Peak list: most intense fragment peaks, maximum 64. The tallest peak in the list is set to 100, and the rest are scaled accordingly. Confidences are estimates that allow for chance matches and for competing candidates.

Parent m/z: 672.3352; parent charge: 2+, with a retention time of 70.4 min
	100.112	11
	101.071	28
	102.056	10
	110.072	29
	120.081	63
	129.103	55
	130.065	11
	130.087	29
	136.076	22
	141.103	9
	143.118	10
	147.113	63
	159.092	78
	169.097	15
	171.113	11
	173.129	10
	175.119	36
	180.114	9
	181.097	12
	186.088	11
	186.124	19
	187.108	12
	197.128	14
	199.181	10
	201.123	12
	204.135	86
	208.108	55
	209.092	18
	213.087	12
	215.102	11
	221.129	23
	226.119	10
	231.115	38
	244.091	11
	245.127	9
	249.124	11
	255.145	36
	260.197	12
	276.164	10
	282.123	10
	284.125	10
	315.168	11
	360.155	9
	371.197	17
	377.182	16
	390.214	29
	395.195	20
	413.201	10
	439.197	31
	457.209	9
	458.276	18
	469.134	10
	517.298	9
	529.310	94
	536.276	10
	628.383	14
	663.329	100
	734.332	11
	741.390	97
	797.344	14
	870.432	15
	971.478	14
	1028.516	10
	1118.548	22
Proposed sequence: QPFTEPDAPVSR
Estimated confidence: 99%
Other candidates: nothing close
PTMs: none
Chemical formula: C59H90N16O20
Calculated monoisotopic mass: 1342.6517 Da
Mass error: +3.1 ppm
Share of listed intensity explained: 50%
Backbone bonds with an ion: 7 of 11
Source protein: Uncharacterized protein (CELE_W05B5.1, F5GUH2)
Position in protein: 45-56
Precursor neutral mass: 1342.656 Da
Residues whose order the peaks leave open: Q1-P2, P6-D7, P9-S11
Interpreted peaks: {"101.071": "a1+", "102.056": "E immonium", "120.081": "F immonium", "141.103": "AP-CO internal", "169.097": "AP internal", "175.119": "y1+", "187.108": "VS internal", "197.128": "PV internal", "208.108": "b2-H2O+", "209.092": "b2-NH3+", "213.087": "PD internal", "221.129": "FT-CO internal", "226.119": "b2+", "231.115": "FT-H2O internal", "245.127": "y2-NH3+", "249.124": "FT internal", "284.125": "PDA internal", "371.197": "y7++", "457.209": "b4-NH3+", "458.276": "y4+", "529.310": "y5+", "663.329": "precursor-H2O++", "741.390": "y7+", "797.344": "b7-H2O+", "870.432": "y8+", "971.478": "y9+", "1118.548": "y10+"}

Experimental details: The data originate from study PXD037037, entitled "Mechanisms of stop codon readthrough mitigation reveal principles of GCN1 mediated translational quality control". The study's record names Caenorhabditis elegans and Homo sapiens. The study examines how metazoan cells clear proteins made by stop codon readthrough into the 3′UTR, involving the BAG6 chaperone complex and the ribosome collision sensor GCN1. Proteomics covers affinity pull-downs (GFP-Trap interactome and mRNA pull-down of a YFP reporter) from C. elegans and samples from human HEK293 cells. Cleaved with trypsin. The fragmentation method was HCD, and the measurements were made on Q Exactive HF.